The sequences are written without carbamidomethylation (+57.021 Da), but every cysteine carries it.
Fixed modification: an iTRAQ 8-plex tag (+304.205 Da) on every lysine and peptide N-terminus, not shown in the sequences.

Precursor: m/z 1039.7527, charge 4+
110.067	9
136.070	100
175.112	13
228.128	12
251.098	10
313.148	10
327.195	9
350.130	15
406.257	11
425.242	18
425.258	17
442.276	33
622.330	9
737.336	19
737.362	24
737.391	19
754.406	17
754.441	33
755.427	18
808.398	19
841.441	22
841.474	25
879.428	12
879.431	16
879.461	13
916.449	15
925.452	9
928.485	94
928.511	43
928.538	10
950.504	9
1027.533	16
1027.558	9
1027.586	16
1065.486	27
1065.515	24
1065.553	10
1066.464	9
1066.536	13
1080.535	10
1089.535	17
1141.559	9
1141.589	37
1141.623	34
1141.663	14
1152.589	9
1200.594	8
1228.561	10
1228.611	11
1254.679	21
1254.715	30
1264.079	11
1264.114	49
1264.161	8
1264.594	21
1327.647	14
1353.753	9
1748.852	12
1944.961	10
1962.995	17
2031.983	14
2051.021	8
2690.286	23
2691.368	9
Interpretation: TSEDAAADYVQGVHTLSQYADYLVINVSSPNTPGLR
Estimated confidence: 0.99
Modified residues: only the fixed ones
Explained intensity: 49%
Bonds covered: 22 of 35
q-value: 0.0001
Ions assigned:
m/z 313.15: internal PNT
m/z 406.26: b1
m/z 425.26: y4-NH3
m/z 442.28: y4
m/z 622.33: b3
m/z 737.36: b4
m/z 737.39: y7-NH3
m/z 754.41: y7
m/z 808.40: b5
m/z 841.44: y8
m/z 879.43: b6
m/z 916.45: b15-H2O^2
m/z 925.45: b15^2
m/z 928.49: y9
m/z 1027.56: y10
m/z 1065.49: b8
m/z 1080.54: b18-H2O^2
m/z 1089.54: b18^2
m/z 1141.59: y11
m/z 1228.56: b9
m/z 1254.68: y12
m/z 1264.11: b21^2
m/z 1264.16: y23-H2O^2
m/z 1327.65: b10
m/z 1353.75: y13
m/z 1748.85: b14
m/z 1944.96: b16-H2O
m/z 1963.00: b16
m/z 2031.98: b17-H2O
m/z 2690.29: b22

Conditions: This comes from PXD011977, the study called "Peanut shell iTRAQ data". The analysed material came from Arachis hypogaea. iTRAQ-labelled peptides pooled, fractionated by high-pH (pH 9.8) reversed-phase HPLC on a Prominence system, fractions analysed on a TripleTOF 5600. Recorded for this sample: run type: fraction series; material: shell; extract: high-pH reversed-phase peptide fraction; itraq channels: mixed treatment conditions. Proteolysis: trypsin. Measured on TripleTOF 5600.